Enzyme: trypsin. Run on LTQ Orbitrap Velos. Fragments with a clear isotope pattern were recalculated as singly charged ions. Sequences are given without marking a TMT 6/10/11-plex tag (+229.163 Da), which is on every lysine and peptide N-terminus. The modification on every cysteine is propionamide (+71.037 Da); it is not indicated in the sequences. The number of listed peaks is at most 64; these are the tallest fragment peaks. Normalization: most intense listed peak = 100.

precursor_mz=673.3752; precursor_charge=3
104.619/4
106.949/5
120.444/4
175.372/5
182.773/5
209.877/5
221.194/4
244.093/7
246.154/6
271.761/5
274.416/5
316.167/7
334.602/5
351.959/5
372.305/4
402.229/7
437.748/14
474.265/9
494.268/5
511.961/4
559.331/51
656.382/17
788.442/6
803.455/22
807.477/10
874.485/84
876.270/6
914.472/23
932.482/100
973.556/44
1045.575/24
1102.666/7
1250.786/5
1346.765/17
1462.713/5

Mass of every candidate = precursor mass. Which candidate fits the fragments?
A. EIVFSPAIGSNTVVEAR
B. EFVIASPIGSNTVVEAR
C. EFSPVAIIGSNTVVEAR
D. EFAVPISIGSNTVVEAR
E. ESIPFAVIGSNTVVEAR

E fits best. b and y ion matches: 5 for A, 5 for B, 5 for C, 5 for D and 9 for E.

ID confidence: secure, 99%
Peak identities:
* 932.482 = y9
* 874.485 = b6
* 559.331 = b3
* 973.556 = b7
* 1045.575 = y10
* 914.472 = y9-H2O
* 803.455 = b5
* 656.382 = b4
* 474.265 = y4
* 316.167 = PFA internal
* 246.154 = y2